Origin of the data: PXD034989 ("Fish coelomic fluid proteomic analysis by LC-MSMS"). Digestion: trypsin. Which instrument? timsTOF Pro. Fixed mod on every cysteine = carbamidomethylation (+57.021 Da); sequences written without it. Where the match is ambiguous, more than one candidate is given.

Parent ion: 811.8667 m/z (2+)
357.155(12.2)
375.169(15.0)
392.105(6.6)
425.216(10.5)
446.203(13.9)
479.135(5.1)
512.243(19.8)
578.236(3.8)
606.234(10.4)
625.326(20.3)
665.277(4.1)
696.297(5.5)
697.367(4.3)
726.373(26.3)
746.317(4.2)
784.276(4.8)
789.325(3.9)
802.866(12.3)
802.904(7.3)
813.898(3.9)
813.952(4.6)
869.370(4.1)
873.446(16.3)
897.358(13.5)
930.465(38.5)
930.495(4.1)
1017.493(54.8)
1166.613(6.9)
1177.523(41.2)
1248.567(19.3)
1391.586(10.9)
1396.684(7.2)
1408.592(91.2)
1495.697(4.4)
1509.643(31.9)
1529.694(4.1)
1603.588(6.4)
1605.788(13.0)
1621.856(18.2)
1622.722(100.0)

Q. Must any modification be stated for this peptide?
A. None to report.

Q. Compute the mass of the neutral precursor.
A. (m/z − 1.00728) × 2 = 1621.719 Da.

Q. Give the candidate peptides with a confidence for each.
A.
  LTCACSGFTLSSYR	confident, 99%

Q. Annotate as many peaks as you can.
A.
357.155 b3-H2O+
375.169 b3+
392.105 internal CAC
425.216 y3+
446.203 b4+
479.135 internal CACS
512.243 y4+
578.236 a5+
606.234 b5+
625.326 y5+
696.297 y12-NH3++
726.373 y6+
746.317 y13-H2O++
802.866 precursor-H2O++
873.446 y7+
897.358 b8+
930.465 y8+
1017.493 y9+
1177.523 y10+
1248.567 y11+
1391.586 y12-NH3+
1408.592 y12+
1509.643 y13+
1622.722 precursor+

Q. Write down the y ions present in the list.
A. y3, y4, y5, y6, y7, y8, y9, y10, y11, y12 and y13.

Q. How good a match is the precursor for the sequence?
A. Referenced to the computed m/z of 811.8687, the error is -2.5 ppm.

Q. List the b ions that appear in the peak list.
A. b3, b4, b5 and b8.